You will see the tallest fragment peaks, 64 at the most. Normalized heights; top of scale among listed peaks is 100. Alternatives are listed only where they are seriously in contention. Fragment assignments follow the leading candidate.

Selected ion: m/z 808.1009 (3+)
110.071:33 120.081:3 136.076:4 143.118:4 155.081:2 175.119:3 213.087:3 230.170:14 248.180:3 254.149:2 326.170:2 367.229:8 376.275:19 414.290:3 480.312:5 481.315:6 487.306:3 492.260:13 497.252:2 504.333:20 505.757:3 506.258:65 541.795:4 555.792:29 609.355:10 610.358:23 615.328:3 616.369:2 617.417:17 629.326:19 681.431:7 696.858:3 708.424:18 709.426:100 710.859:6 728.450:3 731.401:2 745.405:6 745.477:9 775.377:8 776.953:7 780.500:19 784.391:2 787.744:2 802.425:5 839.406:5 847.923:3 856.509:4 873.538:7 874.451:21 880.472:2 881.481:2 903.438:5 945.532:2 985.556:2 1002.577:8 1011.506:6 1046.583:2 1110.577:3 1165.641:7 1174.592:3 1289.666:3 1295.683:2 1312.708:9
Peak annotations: 376.275 y1 | 504.333 y2 | 617.417 y3 | 745.477 y4 | 873.538 y5 | 1002.577 y6 | 1165.641 y7 | 1312.708 y8 | 414.290 b2 | 616.369 b3 | 745.405 b4 | 874.451 b5 | 1011.506 b6 | 506.258 b6++ | 1110.577 b7 | 555.792 b7++ | 629.326 b8++ | 710.859 b9++ | 775.377 b10++ | 839.406 b11++ | 903.438 b12++ | 487.306 y2-NH3 | 728.450 y4-NH3 | 856.509 y5-NH3 | 985.556 y6-NH3 | 1295.683 y8-NH3 | 497.252 b6-H2O++ | 802.425 precursor-NH3+++ | 110.071 H immonium | 120.081 F immonium | 136.076 Y immonium | 230.170 intact tag
Match: (+229.16)-ALW(+15.99)EEHVFYEQQLQK(+229.16) (90%)
Modifications: a TMT 6/10/11-plex tag on the N-terminus, oxidation on W3 and a TMT 6/10/11-plex tag on K15; Molecular formula: C107[13C]8H170N24[15N]2O31; Calculated monoisotopic mass: 2421.2734 Da; Share of listed intensity explained: 56%; From protein: DUF465 domain-containing protein (DQK91_12040, A0A6P1ZIU7); Species: Oceanidesulfovibrio marinus; Residues whose order the peaks leave open: A1-L2

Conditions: Species: Oceanidesulfovibrio marinus. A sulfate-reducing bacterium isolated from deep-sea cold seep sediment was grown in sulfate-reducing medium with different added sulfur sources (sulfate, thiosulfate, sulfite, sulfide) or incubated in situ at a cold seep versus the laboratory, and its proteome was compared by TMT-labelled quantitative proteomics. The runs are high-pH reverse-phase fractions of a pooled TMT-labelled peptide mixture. The digestion used trypsin. Peptides were fragmented with HCD and the spectra were recorded on Q Exactive Plus.